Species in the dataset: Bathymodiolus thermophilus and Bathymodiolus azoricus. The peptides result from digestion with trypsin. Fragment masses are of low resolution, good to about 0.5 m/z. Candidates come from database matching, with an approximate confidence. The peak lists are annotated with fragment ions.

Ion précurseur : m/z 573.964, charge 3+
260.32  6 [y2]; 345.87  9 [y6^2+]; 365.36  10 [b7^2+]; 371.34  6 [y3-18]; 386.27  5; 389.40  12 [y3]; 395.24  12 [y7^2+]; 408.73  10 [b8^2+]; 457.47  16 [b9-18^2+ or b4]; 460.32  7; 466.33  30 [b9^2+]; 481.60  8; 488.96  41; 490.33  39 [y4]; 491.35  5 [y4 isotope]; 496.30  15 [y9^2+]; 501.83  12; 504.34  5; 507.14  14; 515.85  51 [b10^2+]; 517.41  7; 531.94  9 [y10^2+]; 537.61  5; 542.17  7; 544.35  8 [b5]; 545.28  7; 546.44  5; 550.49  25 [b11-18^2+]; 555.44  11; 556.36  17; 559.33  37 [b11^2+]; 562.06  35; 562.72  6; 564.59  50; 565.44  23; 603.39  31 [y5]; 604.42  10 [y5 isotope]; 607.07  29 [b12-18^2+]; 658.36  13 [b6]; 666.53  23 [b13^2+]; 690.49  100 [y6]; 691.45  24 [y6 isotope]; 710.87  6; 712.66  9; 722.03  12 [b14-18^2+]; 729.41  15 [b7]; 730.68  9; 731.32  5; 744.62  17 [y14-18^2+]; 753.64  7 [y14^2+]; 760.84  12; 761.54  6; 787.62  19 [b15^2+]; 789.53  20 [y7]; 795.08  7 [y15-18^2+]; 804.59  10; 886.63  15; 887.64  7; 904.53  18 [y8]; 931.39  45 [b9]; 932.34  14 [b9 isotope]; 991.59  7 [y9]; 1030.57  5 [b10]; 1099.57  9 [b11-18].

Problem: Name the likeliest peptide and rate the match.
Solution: ITNQSNASDVSITEIK
Assignment confidence: 0.99
Runners-up: nothing close

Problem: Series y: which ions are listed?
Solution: y2, y3, y4, y5, y6, y7, y8, y9, y10 and y14.